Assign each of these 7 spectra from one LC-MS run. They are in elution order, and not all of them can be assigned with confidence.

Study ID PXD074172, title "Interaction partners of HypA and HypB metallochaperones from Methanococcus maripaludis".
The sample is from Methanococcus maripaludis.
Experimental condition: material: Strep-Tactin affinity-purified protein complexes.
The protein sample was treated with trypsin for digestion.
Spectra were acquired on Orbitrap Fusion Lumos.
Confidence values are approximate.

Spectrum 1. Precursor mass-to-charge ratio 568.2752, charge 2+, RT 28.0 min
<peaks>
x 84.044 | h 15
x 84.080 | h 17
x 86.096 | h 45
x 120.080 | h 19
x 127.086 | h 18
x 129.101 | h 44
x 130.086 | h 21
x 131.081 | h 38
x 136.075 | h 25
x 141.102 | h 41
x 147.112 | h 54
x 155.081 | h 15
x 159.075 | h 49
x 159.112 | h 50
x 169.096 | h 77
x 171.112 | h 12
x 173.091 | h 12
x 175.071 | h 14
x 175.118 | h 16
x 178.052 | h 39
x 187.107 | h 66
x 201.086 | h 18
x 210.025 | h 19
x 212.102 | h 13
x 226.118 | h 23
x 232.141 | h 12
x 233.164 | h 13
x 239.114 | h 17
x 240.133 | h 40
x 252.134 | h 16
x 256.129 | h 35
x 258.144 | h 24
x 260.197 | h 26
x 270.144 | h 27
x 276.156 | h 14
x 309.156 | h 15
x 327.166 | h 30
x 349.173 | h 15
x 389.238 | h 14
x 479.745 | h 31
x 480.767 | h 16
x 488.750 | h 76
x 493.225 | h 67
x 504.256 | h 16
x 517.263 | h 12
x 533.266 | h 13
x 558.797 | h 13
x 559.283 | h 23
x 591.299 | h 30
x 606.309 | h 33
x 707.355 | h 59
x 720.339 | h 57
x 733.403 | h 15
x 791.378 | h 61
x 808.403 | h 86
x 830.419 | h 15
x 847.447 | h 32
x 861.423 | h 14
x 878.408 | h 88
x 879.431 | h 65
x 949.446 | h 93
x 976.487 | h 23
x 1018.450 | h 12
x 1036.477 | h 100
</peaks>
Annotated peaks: 147.11 [y1]; 260.20 [y2]; 389.24 [y3]; 591.30 [y5]; 720.34 [y6]; 791.38 [y7]; 878.41 [y8]; 949.45 [y9]; 1036.48 [y10]; 187.11 [b2]; 258.14 [b3]; 129.10 [y1-H2O]; 130.09 [y1-NH3]; 169.10 [b2-H2O]; 240.13 [b3-H2O]; 327.17 [b4-H2O]; 159.11 [a2]; 131.08 [SA-CO internal]; 159.08 [SA internal]; 173.09 [AE-CO internal]; 201.09 [AE internal]; 84.04 [imm. E-H2O]; 84.08 [imm. K-NH3]; 86.10 [imm. L/I]
First choice: VSASAESDEIK 0.99

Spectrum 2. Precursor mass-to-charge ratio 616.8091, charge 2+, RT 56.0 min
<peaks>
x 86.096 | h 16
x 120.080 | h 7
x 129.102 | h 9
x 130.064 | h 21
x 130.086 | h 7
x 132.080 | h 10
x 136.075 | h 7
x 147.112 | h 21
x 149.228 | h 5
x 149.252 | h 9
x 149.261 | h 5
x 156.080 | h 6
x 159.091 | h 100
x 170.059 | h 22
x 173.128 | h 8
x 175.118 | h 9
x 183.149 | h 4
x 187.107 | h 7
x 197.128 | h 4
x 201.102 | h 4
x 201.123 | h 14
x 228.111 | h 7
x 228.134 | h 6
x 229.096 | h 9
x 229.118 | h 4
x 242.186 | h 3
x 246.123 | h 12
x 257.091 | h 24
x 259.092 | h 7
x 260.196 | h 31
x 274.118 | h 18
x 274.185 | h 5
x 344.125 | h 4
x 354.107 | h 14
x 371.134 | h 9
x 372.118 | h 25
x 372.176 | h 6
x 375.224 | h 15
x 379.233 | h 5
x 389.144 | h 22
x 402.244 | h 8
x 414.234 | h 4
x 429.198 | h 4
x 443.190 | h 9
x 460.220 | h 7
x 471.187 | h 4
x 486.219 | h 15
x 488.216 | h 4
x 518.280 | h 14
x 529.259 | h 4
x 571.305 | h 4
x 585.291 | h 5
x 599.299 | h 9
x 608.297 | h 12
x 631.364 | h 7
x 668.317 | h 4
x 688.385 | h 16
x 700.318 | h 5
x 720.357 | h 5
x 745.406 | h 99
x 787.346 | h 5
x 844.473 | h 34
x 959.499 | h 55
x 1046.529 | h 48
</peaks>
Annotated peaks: 147.11 [y1]; 260.20 [y2]; 375.22 [y3]; 518.28 [y4]; 631.36 [y5]; 688.39 [y6]; 745.41 [y7]; 844.47 [y8]; 959.50 [y9]; 1046.53 [y10]; 274.12 [b2]; 389.14 [b3]; 488.22 [b4]; 129.10 [y1-H2O]; 130.09 [y1-NH3]; 242.19 [y2-H2O]; 371.13 [b3-H2O]; 246.12 [a2]; 460.22 [a4]; 608.30 [precursor-NH3++]; 201.12 [DI-CO internal]; 228.13 [GGL internal]; 229.12 [DI internal]; 259.09 [E[Methyl]D internal]; 372.18 [LE[Methyl]D internal]; 429.20 [GLE[Methyl]D internal]; 86.10 [imm. L/I]; 159.09 [imm. W]
First choice: WSDVGGLE[Methyl]DIK 0.90

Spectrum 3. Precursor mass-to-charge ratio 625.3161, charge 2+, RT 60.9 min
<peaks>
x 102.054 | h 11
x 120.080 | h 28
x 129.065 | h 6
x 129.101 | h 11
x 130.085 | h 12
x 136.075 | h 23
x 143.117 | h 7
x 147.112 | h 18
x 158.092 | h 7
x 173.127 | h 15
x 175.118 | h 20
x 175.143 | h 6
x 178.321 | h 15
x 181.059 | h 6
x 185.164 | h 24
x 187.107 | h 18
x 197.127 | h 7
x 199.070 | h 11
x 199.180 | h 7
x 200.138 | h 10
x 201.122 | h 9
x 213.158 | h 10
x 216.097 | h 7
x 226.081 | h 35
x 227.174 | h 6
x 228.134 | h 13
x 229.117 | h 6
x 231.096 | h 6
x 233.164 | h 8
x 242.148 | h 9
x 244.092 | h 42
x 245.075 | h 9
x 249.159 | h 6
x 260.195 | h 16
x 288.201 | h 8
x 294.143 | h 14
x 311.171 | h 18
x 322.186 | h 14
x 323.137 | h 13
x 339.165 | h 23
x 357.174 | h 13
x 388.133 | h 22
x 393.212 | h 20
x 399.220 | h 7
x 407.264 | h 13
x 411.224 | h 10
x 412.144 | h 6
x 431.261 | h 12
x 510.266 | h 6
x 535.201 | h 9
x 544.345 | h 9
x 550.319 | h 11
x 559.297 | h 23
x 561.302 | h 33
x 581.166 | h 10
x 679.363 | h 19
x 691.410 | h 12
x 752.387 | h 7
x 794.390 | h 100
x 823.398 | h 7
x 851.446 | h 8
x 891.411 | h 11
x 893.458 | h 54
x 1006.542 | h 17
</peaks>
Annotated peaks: 147.11 [y1]; 260.20 [y2]; 407.26 [y3]; 550.32 [y4]; 679.36 [y5]; 794.39 [y6]; 893.46 [y7]; 1006.54 [y8]; 244.09 [b2]; 357.17 [b3]; 129.10 [y1-H2O]; 130.09 [y1-NH3]; 226.08 [b2-H2O]; 339.17 [b3-H2O]; 102.05 [a1]; 216.10 [a2]; 185.16 [LV-CO internal]; 200.14 [NL-CO internal]; 213.16 [LV internal]; 228.13 [NL internal]; 245.08 [DE internal]; 388.13 [DEE[Methyl] internal]; 535.20 [DEE[Methyl]F internal]; 120.08 [imm. F]
First choice: ENLVDEE[Methyl]FIK 0.80; or ENLVDE[Methyl]EFIK 0.05
Positional isomers that this scan does not fully resolve.

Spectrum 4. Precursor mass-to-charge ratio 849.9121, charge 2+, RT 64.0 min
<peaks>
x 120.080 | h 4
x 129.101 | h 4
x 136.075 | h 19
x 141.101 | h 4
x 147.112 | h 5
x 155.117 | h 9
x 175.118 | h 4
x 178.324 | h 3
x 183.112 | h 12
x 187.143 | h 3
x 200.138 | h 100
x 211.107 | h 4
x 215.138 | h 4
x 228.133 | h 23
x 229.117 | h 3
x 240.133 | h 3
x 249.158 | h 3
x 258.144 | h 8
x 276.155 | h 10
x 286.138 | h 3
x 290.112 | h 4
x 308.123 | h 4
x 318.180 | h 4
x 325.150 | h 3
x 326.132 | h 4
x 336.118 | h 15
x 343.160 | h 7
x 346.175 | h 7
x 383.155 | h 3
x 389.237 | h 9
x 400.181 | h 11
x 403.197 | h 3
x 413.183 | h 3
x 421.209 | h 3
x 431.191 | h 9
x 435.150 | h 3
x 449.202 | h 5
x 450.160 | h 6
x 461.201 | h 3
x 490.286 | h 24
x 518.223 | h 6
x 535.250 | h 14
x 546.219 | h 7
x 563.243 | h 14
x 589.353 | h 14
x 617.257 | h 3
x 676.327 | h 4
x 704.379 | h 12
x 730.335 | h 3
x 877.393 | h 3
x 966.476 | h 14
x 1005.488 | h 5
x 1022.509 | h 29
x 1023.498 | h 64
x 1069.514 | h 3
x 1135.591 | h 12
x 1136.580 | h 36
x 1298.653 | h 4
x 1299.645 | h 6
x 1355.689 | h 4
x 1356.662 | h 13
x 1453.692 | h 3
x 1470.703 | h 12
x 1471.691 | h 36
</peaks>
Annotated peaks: 147.11 [y1]; 276.16 [y2]; 389.24 [y3]; 490.29 [y4]; 589.35 [y5]; 704.38 [y6]; 966.48 [y8]; 1023.50 [y9]; 1136.58 [y10]; 1299.65 [y11]; 1356.66 [y12]; 1471.69 [y13]; 228.13 [b2]; 343.16 [b3]; 400.18 [b4]; 563.24 [b5]; 676.33 [b6]; 129.10 [y1-H2O]; 258.14 [y2-H2O]; 1005.49 [y9-H2O]; 211.11 [b2-NH3]; 325.15 [b3-H2O]; 326.13 [b3-NH3]; 383.16 [b4-NH3]; 546.22 [b5-NH3]; 200.14 [a2]; 535.25 [a5]; 187.14 [TL-CO internal]; 215.14 [TL internal]; 229.12 [ID internal]; 286.14 [IDG internal]; 336.12 [DGY internal]; 435.15 [GN[Deamidated]FD internal]; 449.20 [IDGY internal]; 120.08 [imm. F]; 136.08 [imm. Y]
First choice: NIDGYIGN[Deamidated]FDVTLEK 0.98

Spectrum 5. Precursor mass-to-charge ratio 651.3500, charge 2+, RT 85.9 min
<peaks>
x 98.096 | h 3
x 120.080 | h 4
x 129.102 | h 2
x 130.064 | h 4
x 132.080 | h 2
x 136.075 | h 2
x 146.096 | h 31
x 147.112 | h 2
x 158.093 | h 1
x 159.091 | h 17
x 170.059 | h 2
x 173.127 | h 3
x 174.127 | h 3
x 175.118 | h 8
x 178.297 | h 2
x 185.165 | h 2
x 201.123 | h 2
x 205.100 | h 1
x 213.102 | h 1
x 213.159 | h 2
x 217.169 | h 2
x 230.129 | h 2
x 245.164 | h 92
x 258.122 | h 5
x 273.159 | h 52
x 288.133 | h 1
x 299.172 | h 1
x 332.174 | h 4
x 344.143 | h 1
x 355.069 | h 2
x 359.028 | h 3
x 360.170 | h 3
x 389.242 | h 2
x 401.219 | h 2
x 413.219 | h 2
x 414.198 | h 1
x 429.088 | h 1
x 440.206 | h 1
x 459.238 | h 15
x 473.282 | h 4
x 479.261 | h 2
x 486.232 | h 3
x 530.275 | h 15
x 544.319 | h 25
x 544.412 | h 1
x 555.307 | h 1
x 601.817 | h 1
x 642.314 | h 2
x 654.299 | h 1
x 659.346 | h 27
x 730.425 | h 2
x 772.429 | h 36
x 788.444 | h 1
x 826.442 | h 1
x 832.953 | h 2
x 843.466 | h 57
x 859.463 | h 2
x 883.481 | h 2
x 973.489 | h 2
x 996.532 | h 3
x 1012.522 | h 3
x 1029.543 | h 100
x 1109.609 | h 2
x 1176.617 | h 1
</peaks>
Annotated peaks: 175.12 [y1]; 473.28 [y4]; 544.32 [y5]; 659.35 [y6]; 772.43 [y7]; 843.47 [y8]; 1029.54 [y9]; 1176.62 [y10]; 273.16 [b2]; 459.24 [b3]; 530.28 [b4]; 158.09 [y1-NH3]; 642.31 [y6-NH3]; 826.44 [y8-NH3]; 1012.52 [y9-NH3]; 98.10 [a1]; 245.16 [a2]; 230.13 [WA-CO internal]; 258.12 [WA internal]; 299.17 [ANL internal]; 414.20 [LDAN internal]; 486.23 [WALD internal]; 120.08 [imm. F]; 159.09 [imm. W]
First choice: [Delta:H(2)C(2)]-VFWALDANLAR 0.85

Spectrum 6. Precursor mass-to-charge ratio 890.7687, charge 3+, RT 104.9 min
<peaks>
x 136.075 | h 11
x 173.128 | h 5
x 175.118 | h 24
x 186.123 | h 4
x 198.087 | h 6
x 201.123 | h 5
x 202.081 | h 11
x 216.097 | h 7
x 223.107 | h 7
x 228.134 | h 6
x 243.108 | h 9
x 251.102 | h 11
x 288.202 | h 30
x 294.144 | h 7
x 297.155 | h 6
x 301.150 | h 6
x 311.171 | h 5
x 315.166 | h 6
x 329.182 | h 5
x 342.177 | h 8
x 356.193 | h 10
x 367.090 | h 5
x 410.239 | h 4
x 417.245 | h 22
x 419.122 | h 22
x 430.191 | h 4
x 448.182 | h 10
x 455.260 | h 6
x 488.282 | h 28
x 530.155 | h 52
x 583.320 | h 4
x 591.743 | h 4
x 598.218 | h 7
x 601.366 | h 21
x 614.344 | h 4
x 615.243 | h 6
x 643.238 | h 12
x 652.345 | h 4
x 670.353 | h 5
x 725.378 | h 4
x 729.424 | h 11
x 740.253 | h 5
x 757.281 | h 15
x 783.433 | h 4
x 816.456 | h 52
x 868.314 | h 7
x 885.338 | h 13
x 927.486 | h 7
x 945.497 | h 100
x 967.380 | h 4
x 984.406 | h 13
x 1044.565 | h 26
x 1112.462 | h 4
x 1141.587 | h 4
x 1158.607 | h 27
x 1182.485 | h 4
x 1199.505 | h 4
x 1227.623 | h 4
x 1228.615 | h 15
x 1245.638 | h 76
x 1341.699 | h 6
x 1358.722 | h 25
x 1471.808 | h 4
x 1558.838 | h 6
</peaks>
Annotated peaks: 175.12 [y1]; 288.20 [y2]; 417.25 [y3]; 488.28 [y4]; 601.37 [y5]; 729.42 [y6]; 816.46 [y7]; 945.50 [y8]; 1044.57 [y9]; 1158.61 [y10]; 1245.64 [y11]; 1358.72 [y12]; 1471.81 [y13]; 1558.84 [y14]; 251.10 [b2]; 530.16 [b4]; 643.24 [b5]; 757.28 [b6]; 885.34 [b7]; 984.41 [b8]; 1112.46 [b9]; 1199.51 [b10]; 927.49 [y8-H2O]; 1141.59 [y10-NH3]; 1227.62 [y11-H2O]; 1228.62 [y11-NH3]; 1341.70 [y12-NH3]; 740.25 [b6-NH3]; 868.31 [b7-NH3]; 967.38 [b8-NH3]; 223.11 [a2]; 615.24 [a5]; 173.13 [SL-CO internal]; 198.09 [QS-H2O internal]; 201.12 [SL internal]; 202.08 [SN internal]; 216.10 [QS internal]; 228.13 [LN internal]; 243.11 [NQ internal]; 297.16 [VQS-H2O internal]; 301.15 [SNV internal]; 311.17 [QSL-H2O internal]; 315.17 [VQS internal]; 329.18 [QSL internal]; 342.18 [NQV internal]; 356.19 [QLN internal]; 367.09 [SC[Trioxidation]Q internal]; 430.19 [SNVE internal]; 455.26 [LNQV internal]; 136.08 [imm. Y]
First choice: YSC[Trioxidation]QLNQVQSLISNVESQLAEIR 0.85

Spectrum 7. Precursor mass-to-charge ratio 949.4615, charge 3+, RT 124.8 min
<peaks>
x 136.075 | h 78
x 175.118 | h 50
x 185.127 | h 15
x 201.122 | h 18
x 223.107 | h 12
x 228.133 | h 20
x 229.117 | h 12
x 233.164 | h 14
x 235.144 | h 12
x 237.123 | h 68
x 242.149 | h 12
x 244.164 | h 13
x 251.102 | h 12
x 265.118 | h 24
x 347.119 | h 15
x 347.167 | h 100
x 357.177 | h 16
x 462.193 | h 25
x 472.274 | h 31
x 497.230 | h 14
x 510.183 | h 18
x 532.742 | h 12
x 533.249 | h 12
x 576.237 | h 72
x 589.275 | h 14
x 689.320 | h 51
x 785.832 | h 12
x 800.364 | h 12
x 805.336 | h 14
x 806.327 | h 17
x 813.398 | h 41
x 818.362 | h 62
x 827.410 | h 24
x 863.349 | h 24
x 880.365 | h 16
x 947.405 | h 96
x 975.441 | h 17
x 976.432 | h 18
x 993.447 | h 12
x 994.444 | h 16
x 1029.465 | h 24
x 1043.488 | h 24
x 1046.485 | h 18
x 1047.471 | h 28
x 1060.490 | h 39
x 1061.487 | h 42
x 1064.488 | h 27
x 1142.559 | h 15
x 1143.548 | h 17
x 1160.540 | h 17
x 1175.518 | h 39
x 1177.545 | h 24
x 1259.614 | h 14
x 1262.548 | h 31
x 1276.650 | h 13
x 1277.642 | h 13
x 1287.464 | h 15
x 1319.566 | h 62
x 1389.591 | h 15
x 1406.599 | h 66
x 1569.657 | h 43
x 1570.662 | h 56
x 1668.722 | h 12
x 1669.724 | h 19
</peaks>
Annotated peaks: 472.27 [y4]; 813.40 [y7]; 1043.49 [y9]; 1142.56 [y10]; 228.13 [b2]; 357.18 [b3]; 1143.55 [b11]; 136.08 [imm. Y]
First choice: VQEIIESASEGYAVVEVSE[Methyl]PDEPVEK 0.30